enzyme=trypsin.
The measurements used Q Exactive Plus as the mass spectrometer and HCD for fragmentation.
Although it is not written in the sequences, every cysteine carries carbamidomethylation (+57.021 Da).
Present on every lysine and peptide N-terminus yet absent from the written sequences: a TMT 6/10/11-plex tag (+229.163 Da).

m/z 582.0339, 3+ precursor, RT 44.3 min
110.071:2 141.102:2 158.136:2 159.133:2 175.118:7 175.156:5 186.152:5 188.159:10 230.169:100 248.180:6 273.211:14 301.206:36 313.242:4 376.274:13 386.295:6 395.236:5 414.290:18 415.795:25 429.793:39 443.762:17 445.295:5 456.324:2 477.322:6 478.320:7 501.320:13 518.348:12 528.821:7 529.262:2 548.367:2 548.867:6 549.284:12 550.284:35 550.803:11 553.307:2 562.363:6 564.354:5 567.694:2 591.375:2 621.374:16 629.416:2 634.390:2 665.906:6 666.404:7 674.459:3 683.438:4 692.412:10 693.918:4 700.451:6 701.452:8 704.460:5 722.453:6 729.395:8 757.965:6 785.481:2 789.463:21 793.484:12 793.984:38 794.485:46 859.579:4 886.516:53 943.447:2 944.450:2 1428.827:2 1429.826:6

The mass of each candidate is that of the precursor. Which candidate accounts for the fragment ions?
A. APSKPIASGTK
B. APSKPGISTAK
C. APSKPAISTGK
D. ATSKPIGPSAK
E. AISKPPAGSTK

Final answer: E, AISKPPAGSTK. Matches (b and y ions) = 8 for A, 4 for B, 5 for C, 3 for D and 18 for E.

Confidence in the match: confident, 99%
Ion assignments: y1 +K 376.27, y2 +T 477.32, y3 +S 564.35, y4 +G 621.37, y5 +A 692.41, y6 +P 789.46, y6++ 395.24, y7 +P 886.52, y7++ 443.76, y9++ +SK 665.91, y10++ +I 722.45, b1 +A 301.21, b2 +I 414.29, b3 +S 501.32, b4++ +K 429.79, b5++ +P 478.32, b7++ +PA 562.36, b9++ +GS 634.39, a1 273.21, a2 386.30, internal SK 445.30, intact tag 230.17, y9++ 13C 666.40